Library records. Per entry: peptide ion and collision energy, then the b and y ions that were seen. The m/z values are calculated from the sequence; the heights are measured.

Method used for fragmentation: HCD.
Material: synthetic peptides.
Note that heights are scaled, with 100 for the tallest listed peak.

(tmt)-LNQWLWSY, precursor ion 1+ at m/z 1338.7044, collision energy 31
343.25 12 b1
457.30 20 b2
585.36 63 b3
771.44 92 b4
884.52 100 b5
1070.60 33 b6
1157.63 15 b7

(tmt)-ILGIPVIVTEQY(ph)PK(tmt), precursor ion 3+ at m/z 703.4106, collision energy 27
343.25 7 b1
376.28 16 y1
422.71 18 y4^2+
473.33 100 y2
487.23 5 y5^2+
537.76 20 y6^2+
587.29 7 y7^2+
626.44 39 b4
716.36 27 y3
822.57 39 b6
935.65 30 b7
1034.72 30 b8
1074.51 22 y6
1135.77 11 b9
1173.58 5 y7
1264.81 7 b10

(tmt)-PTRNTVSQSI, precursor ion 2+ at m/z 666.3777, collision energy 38
132.10 22 y1
219.13 45 y2
347.19 6 y3
400.23 24 b5^2+
428.27 9 b2
434.22 4 y4
449.77 29 b6^2+
493.29 43 b7^2+
557.31 100 b8^2+
584.37 7 b3
600.83 72 b9^2+
698.41 4 b4
799.46 8 b5
898.53 15 b6
904.48 3 y8
985.56 17 b7
1005.53 4 y9
1113.62 11 b8
1200.65 2 b9

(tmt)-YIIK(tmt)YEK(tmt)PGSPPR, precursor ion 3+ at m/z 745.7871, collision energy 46
175.12 42 y1
272.17 12 y2
369.22 42 y3
393.23 100 b1
456.26 8 y4
484.30 5 y7^2+
488.83 4 b4^2+
506.32 55 b2
513.28 7 y5
570.37 2 b5^2+
610.33 46 y6
619.40 24 b3
634.89 6 b6^2+
865.52 3 y11^2+
967.59 13 y7
976.66 7 b4
982.59 3 b11^2+
1096.63 3 y8
1259.69 4 y9
1268.77 3 b6

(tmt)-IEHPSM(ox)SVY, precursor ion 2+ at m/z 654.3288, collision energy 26
182.08 7 y1
281.15 7 y2
343.25 5 b1
397.22 12 b5^2+
470.74 51 b6^2+
472.30 12 b2
514.26 82 b7^2+
563.79 82 b8^2+
609.36 100 b3
699.30 29 y6
793.44 11 b5

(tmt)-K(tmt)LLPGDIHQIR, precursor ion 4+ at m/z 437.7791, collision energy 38
175.12 19 y1
277.16 54 y4^2+
288.20 13 y2
294.22 13 b1^2+
333.71 9 y5^2+
350.76 33 b2^2+
407.30 54 b3^2+
416.26 50 y3
468.26 3 y8^2+
484.34 10 b5^2+
541.85 100 b6^2+
553.32 30 y4
587.43 4 b1
598.39 4 b7^2+
666.40 4 y5
700.51 3 b2
781.43 1 y6
813.60 3 b3
838.45 3 y7
935.51 5 y8
1082.70 2 b6

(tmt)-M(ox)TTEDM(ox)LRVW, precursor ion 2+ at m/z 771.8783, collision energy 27
205.10 14 y1
304.17 9 y2
377.21 18 b1
573.35 9 y4
620.30 36 b8^2+
669.83 36 b9^2+
720.39 100 y5
823.37 91 b5
835.41 18 y6
964.46 14 y7
970.41 23 b6
1065.50 41 y8
1166.55 27 y9

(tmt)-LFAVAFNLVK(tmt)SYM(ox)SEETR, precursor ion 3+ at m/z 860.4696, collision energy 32
175.12 32 y1
276.17 100 y2
343.25 70 b1
405.21 21 y3
490.32 31 b2
534.25 5 y4
561.36 34 b3
621.28 10 y5
660.43 35 b4
688.34 12 y9^2+
731.47 42 b5
737.87 8 y10^2+
768.32 4 y6
781.50 71 b10^2+
794.42 10 y11^2+
825.01 20 b11^2+
851.44 13 y12^2+
878.53 17 b6
906.54 17 b12^2+
924.97 11 y13^2+
931.38 6 y7
960.49 22 y14^2+
980.06 11 b13^2+
992.58 27 b7
1010.02 13 y15^2+
1018.41 19 y8
1023.58 6 b14^2+
1045.54 19 y16^2+
1088.10 25 b15^2+
1105.66 16 b8
1119.08 52 y17^2+
1152.62 52 b16^2+
1203.15 19 b17^2+
1375.67 10 y9
1474.74 5 y10

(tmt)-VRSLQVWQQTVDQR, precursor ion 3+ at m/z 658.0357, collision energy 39
175.12 12 y1
243.17 2 b2^2+
286.69 3 b3^2+
303.18 100 y2
329.24 3 b1
343.23 2 b4^2+
407.26 18 b5^2+
418.20 4 y3
456.80 13 b6^2+
517.27 3 y4
549.83 11 b7^2+
613.86 19 b8^2+
618.32 9 y5
677.89 12 b9^2+
685.46 3 b4
728.42 5 b10^2+
746.38 9 y6
777.95 1 b11^2+
813.51 8 b5
835.46 16 b12^2+
874.44 9 y7
899.49 1 b13^2+
912.58 9 b6
1060.52 4 y8
1098.66 3 b7
1159.59 1 y9
1226.72 2 b8